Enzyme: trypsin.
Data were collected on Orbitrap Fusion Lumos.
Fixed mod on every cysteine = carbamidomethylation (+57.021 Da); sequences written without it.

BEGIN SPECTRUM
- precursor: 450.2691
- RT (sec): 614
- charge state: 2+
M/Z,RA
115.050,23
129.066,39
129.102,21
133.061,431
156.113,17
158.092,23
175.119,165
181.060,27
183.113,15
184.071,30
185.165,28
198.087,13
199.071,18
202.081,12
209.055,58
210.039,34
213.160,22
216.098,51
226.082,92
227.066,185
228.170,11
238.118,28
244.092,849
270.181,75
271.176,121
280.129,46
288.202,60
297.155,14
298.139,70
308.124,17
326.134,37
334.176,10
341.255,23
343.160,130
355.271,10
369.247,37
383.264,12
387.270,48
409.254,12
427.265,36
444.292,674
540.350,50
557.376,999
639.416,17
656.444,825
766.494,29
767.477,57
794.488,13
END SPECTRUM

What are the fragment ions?
| m/z | ion |
|---|---|
| 175.119 | y1 |
| 288.202 | y2 |
| 387.270 | y3 |
| 444.292 | y4 |
| 557.376 | y5 |
| 656.444 | y6 |
| 244.092 | b2 |
| 343.160 | b3 |
| 158.092 | y1-NH3 |
| 271.176 | y2-NH3 |
| 427.265 | y4-NH3 |
| 540.350 | y5-NH3 |
| 639.416 | y6-NH3 |
| 767.477 | y7-NH3 |
| 226.082 | b2-H2O |
| 227.066 | b2-NH3 |
| 326.134 | b3-NH3 |
| 216.098 | a2 |
| 185.165 | internal-VL-CO |
| 213.160 | internal-VL |
| 270.181 | internal-VLG |
| 369.247 | internal-VLGV |
| 383.264 | internal-LGVL |

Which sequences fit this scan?
DQVLGVLR
Confidence: almost certain

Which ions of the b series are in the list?
b2 and b3.

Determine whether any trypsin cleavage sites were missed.
None.

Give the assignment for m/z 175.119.
At m/z 175.119 the ion is y1, which denotes the last residue (R), charge 1+.

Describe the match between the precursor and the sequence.
That is an error of 0.0 ppm, since the calculated m/z is 450.2691.